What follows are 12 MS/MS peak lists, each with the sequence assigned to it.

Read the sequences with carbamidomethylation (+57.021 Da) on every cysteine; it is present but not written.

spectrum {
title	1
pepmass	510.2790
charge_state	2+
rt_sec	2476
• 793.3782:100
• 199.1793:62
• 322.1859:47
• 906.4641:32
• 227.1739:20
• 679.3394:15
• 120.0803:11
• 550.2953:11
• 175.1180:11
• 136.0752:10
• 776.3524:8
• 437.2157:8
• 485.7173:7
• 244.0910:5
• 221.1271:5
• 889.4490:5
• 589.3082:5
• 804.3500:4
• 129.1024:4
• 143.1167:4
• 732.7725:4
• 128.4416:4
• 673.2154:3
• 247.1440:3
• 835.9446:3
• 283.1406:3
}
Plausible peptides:
  ILNELDFR	firm, 99%
Mass error: -1.3 ppm; Taxon: Caenorhabditis elegans; Observed mass: 1018.543 Da; Order not fixed by the main ion series: none
Fragment ions:
ion	m/z
y(1)+	175.1180
y(2)+	322.1859
y(3)+	437.2157
y(4)+	550.2953
y(5)+	679.3394
y(6)+	793.3782
y(7)+	906.4641
b(2)+	227.1739
y(6)-NH3+	776.3524
a(2)+	199.1793
internal NE	244.0910
F immonium	120.0803

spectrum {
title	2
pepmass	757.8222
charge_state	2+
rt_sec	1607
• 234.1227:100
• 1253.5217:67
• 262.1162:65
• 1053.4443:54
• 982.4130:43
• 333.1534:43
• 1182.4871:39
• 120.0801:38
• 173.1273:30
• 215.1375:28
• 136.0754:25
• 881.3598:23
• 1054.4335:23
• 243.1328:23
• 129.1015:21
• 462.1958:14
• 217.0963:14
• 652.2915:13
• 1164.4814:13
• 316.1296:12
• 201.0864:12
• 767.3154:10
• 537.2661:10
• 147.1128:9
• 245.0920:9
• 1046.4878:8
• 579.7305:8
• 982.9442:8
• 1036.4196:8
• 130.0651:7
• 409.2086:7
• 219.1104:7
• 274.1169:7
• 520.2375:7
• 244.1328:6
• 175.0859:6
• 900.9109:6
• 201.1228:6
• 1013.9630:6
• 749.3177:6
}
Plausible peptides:
  NFAEATNDDQFDK	firm, 99%
Mass error: -1.5 ppm; Taxon: Caenorhabditis elegans; Observed mass: 1513.630 Da; Order not fixed by the main ion series: N1-F2
Fragment ions:
ion	m/z
y(1)+	147.1128
y(3)+	409.2086
y(4)+	537.2661
y(5)+	652.2915
y(6)+	767.3154
y(7)+	881.3598
y(8)+	982.4130
y(9)+	1053.4443
y(10)+	1182.4871
b(2)+	262.1162
b(3)+	333.1534
b(4)+	462.1958
b(11)+	1253.5217
y(1)-H2O+	129.1015
y(2)-H2O+	244.1328
y(4)-NH3+	520.2375
y(9)-NH3+	1036.4196
y(10)-H2O+	1164.4814
b(2)-NH3+	245.0920
b(3)-NH3+	316.1296
a(2)+	234.1227
precursor-NH3++	749.3177
internal AE	201.0864
internal FA	219.1104
F immonium	120.0801

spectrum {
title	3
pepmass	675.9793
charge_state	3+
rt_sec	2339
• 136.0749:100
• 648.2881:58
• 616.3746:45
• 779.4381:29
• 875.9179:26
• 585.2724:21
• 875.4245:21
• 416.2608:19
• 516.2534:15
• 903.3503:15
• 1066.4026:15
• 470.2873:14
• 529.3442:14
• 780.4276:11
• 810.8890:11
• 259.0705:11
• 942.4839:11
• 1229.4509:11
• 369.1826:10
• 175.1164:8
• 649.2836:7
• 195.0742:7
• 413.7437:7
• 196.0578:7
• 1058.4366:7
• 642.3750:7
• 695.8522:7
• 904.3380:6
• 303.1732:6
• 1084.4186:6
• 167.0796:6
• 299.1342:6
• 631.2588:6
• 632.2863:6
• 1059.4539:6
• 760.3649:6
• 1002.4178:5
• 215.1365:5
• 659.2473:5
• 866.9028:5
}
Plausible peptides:
  EM[Oxidation]ETEREYYYSILQR	firm, 99%
Mass error: +0.5 ppm; Taxon: Caenorhabditis elegans; Observed mass: 2024.916 Da; Order not fixed by the main ion series: E1-M2, R6-Y8
Fragment ions:
ion	m/z
y(1)+	175.1164
y(2)+	303.1732
y(3)+	416.2608
y(4)+	529.3442
y(5)+	616.3746
y(6)+	779.4381
y(7)+	942.4839
y(10)++	695.8522
y(11)++	760.3649
y(12)++	810.8890
y(13)++	875.4245
b(8)+	1084.4186
y(13)-NH3++	866.9028
b(2)-H2O+	259.0705
b(7)-H2O+	903.3503
b(7)-NH3+	904.3380
b(8)-H2O+	1066.4026
b(9)-H2O+	1229.4509
Y immonium	136.0749

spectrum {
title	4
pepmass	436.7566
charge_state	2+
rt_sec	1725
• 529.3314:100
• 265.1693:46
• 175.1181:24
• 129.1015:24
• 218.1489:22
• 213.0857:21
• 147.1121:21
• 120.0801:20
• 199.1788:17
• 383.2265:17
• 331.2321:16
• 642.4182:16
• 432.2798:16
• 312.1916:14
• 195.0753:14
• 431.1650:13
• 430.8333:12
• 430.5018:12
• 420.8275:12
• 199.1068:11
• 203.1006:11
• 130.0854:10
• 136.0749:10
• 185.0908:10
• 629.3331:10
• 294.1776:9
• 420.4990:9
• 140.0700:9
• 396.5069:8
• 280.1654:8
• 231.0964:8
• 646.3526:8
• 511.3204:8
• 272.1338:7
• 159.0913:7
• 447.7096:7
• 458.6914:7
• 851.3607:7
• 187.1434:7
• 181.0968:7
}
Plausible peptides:
  ETLPTLAK	firm, 99%
Mass error: -3.2 ppm; Taxon: Caenorhabditis elegans; Observed mass: 871.499 Da; Order not fixed by the main ion series: E1-T2
Fragment ions:
ion	m/z
y(1)+	147.1121
y(2)+	218.1489
y(3)+	331.2321
y(4)+	432.2798
y(5)+	529.3314
y(5)++	265.1693
y(6)+	642.4182
b(2)+	231.0964
y(1)-H2O+	129.1015
y(1)-NH3+	130.0854
y(5)-H2O+	511.3204
b(2)-H2O+	213.0857
a(2)+	203.1006
internal PT-H2O	181.0968
internal PT	199.1068
internal TLP-H2O	294.1776
internal TLP	312.1916
internal PTLA	383.2265

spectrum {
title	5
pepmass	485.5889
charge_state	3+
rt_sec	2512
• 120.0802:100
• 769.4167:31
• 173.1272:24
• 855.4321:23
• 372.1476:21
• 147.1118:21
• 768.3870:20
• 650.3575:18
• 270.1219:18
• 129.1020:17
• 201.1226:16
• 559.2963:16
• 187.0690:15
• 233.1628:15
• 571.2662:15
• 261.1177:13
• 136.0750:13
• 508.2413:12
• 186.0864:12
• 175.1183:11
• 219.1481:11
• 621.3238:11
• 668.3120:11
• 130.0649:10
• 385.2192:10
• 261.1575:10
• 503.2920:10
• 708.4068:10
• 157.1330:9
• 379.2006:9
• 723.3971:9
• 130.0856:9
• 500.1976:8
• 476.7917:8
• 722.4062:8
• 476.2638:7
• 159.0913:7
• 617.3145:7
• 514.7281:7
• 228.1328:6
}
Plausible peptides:
  QWGSLNPLHQFK	good, 90%
Mass error: -1.2 ppm; Taxon: Caenorhabditis elegans; Observed mass: 1453.745 Da; Order not fixed by the main ion series: Q1-N6, P7-L8, H9-F11
Fragment ions:
ion	m/z
y(1)+	147.1118
y(4)+	559.2963
y(6)++	385.2192
y(1)-H2O+	129.1020
y(1)-NH3+	130.0856
b(6)-H2O+	668.3120
internal PLHQ	476.2638
F immonium	120.0802
W immonium	159.0913

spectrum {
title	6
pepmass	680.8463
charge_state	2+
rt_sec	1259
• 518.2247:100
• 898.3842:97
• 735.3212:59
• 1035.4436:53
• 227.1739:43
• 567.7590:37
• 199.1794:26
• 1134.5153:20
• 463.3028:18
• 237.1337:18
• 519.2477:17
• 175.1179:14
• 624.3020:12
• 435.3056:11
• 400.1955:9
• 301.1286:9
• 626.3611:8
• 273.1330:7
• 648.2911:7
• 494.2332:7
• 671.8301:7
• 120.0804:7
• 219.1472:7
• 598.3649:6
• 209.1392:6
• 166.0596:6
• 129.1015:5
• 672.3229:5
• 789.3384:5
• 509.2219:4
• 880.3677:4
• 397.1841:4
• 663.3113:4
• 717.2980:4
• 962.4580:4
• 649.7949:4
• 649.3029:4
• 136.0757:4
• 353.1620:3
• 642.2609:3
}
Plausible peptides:
  LLVHYSEGTGER	firm, 99%
Mass error: -0.2 ppm; Taxon: Caenorhabditis elegans; Observed mass: 1359.678 Da; Order not fixed by the main ion series: G8-E11
Fragment ions:
ion	m/z
y(1)+	175.1179
y(5)+	519.2477
y(6)+	648.2911
y(7)+	735.3212
y(8)+	898.3842
y(9)+	1035.4436
y(9)++	518.2247
y(10)+	1134.5153
y(10)++	567.7590
y(11)++	624.3020
b(2)+	227.1739
b(4)+	463.3028
b(5)+	626.3611
y(8)-H2O+	880.3677
y(9)-H2O++	509.2219
a(2)+	199.1794
a(4)+	435.3056
a(5)+	598.3649
precursor-H2O++	671.8301
precursor-NH3++	672.3229
internal VH-CO	209.1392
internal VH	237.1337
internal HY-CO	273.1330
internal HY	301.1286
internal VHY	400.1955
Y immonium	136.0757

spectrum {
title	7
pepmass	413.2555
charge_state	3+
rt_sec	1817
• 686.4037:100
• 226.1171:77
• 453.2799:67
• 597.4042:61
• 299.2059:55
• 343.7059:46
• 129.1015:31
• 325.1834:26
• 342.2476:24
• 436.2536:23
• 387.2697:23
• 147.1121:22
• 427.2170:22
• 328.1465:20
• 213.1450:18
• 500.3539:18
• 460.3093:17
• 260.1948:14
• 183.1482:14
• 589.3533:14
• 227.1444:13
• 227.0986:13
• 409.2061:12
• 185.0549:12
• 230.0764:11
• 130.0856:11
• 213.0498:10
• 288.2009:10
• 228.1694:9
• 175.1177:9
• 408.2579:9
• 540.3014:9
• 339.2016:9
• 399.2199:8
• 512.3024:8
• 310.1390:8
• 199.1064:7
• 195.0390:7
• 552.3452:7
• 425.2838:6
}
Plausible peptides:
  KVPQVPETVLK	firm, 99%
Mass error: +0.4 ppm; Taxon: Caenorhabditis elegans; Observed mass: 1236.745 Da; Order not fixed by the main ion series: K1-V2, P3-Q4, T8-V9
Fragment ions:
ion	m/z
y(1)+	147.1121
y(2)+	260.1948
y(4)+	460.3093
y(5)+	589.3533
y(6)+	686.4037
y(6)++	343.7059
b(2)+	228.1694
b(4)+	453.2799
b(4)++	227.1444
b(5)+	552.3452
y(1)-H2O+	129.1015
y(1)-NH3+	130.0856
b(4)-NH3+	436.2536
a(4)+	425.2838
internal PET-H2O	310.1390
internal VPQ	325.1834
internal PET	328.1465
internal VPET	427.2170
internal PETVL	540.3014

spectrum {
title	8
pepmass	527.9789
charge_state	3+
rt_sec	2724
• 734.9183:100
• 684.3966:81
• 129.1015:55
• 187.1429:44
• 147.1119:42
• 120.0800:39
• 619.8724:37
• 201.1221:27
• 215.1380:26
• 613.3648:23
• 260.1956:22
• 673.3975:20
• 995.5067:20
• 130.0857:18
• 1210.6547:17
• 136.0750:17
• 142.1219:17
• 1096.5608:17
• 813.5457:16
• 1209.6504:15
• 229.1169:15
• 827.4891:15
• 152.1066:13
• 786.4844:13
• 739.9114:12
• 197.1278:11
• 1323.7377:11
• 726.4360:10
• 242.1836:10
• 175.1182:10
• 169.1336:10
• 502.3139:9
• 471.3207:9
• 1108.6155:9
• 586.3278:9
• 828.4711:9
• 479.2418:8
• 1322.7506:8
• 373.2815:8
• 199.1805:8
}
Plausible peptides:
  LTEQRPELLEIIK	firm, 98%
Mass error: +0.7 ppm; Taxon: Caenorhabditis elegans; Observed mass: 1580.915 Da; Order not fixed by the main ion series: Q4-L9
Fragment ions:
ion	m/z
y(1)+	147.1119
y(2)+	260.1956
y(3)+	373.2815
y(3)++	187.1429
y(4)+	502.3139
y(10)++	619.8724
y(11)++	684.3966
y(12)++	734.9183
b(2)+	215.1380
b(10)+	1209.6504
y(1)-H2O+	129.1015
y(1)-NH3+	130.0857
y(2)-H2O+	242.1836
b(2)-H2O+	197.1278
b(10)+ iso1	1210.6547

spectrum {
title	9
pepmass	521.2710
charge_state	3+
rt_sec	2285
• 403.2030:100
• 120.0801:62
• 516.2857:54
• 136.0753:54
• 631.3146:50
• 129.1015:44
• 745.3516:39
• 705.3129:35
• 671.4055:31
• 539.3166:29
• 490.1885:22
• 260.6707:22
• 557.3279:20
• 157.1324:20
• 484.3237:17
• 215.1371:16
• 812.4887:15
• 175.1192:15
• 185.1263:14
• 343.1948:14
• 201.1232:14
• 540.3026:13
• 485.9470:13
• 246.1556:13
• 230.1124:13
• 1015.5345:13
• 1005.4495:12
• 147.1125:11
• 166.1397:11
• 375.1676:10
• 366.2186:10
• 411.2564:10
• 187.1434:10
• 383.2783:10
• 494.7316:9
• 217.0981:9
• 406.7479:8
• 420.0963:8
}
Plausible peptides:
  QTLITPYNDLGNGR	firm, 99%
Mass error: +1.0 ppm; Taxon: Caenorhabditis elegans; Observed mass: 1560.791 Da; Order not fixed by the main ion series: Q1-T2, I4-T5, P6-Y7, G11-G13
Fragment ions:
ion	m/z
y(1)+	175.1192
y(4)+	403.2030
y(5)+	516.2857
y(6)+	631.3146
y(7)+	745.3516
b(2)+	230.1124
b(3)+	343.1948
b(5)+	557.3279
y(9)-NH3++	494.7316
b(5)-H2O+	539.3166
b(5)-NH3+	540.3026
internal TL-CO	187.1434
internal TL	215.1371
internal PYN	375.1676
internal PYND	490.1885
Y immonium	136.0753

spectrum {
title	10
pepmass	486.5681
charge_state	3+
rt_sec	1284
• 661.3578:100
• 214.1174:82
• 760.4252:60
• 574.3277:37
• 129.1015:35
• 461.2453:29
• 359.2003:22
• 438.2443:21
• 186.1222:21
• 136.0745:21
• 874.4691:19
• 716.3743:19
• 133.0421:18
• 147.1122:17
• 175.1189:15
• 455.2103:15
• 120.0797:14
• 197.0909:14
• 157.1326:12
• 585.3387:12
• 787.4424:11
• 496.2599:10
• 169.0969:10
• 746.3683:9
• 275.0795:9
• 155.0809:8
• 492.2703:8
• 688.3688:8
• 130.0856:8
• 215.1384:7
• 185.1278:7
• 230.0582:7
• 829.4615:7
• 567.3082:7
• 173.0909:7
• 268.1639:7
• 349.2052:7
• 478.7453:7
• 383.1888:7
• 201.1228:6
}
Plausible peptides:
  CNAEGPLMVHTTK	good, 90%
Mass error: +1.5 ppm; Observed mass: 1456.682 Da; Order not fixed by the main ion series: C1-N2, A3-E4, G5-P6, V9-H10
Fragment ions:
ion	m/z
y(1)+	147.1122
y(3)+	349.2052
y(5)+	585.3387
y(6)+	716.3743
y(7)+	829.4615
y(9)++	492.2703
b(2)+	275.0795
y(1)-H2O+	129.1015
y(1)-NH3+	130.0856
a(1)+	133.0421

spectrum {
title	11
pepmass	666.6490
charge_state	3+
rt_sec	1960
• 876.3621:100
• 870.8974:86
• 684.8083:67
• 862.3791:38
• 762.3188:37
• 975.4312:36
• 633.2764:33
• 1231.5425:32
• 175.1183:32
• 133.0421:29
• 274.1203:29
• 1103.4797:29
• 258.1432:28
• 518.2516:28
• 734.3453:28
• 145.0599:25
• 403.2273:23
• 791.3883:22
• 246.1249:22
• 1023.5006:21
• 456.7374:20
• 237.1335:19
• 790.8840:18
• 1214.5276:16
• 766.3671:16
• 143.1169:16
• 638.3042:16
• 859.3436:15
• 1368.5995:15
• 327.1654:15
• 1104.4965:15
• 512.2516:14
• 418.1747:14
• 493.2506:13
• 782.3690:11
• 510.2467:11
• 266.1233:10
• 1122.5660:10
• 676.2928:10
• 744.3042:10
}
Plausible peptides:
  SGLCIVHQQVNEDDLDR	firm, 99%
Mass error: -1.0 ppm; Taxon: Caenorhabditis elegans; Observed mass: 1996.925 Da; Order not fixed by the main ion series: S1-G2, L15-D16
Fragment ions:
ion	m/z
y(1)+	175.1183
y(3)+	403.2273
y(4)+	518.2516
y(5)+	633.2764
y(6)+	762.3188
y(7)+	876.3621
y(8)+	975.4312
y(9)+	1103.4797
y(10)+	1231.5425
y(11)+	1368.5995
y(11)++	684.8083
y(12)++	734.3453
y(13)++	790.8840
y(14)++	870.8974
b(2)+	145.0599
b(3)+	258.1432
b(4)+	418.1747
b(9)+	1023.5006
b(9)++	512.2516
b(10)+	1122.5660
y(6)-H2O+	744.3042
y(7)-NH3+	859.3436
y(10)-NH3+	1214.5276
y(11)-NH3++	676.2928
y(13)-NH3++	782.3690
y(14)-NH3++	862.3791
internal VH	237.1335
internal LC-CO	246.1249
internal HQ	266.1233
internal LC	274.1203
internal VHQQ	493.2506
internal CIVH	510.2467
C(cam) immonium	133.0421
y(13)++ iso1	791.3883

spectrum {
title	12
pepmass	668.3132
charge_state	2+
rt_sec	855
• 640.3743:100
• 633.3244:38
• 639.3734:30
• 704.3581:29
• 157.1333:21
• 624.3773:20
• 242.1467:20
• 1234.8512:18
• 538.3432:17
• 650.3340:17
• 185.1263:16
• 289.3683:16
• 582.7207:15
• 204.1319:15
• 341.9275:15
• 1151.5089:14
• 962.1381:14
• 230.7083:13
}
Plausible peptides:
  LAGENM[Oxidation]ATAAADGK	good, 90%
Mass error: -1.3 ppm; Observed mass: 1334.612 Da; Order not fixed by the main ion series: L1-A2, E4-M6, T8-D12, G13-K14
Fragment ions:
ion	m/z
y(2)+	204.1319
y(7)+	633.3244
y(8)+	704.3581
y(12)+	1151.5089
b(2)+	185.1263
b(3)+	242.1467
a(2)+	157.1333

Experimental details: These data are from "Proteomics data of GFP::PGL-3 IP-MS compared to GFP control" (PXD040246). The sample was taken from Caenorhabditis elegans. The sample: material: embryos; treatment: heat stress (26 °C); extract: GFP-Trap immunoprecipitation. The protease used was trypsin. Mass spectrometer: Orbitrap Exploris 480. Fragmentation method: HCD.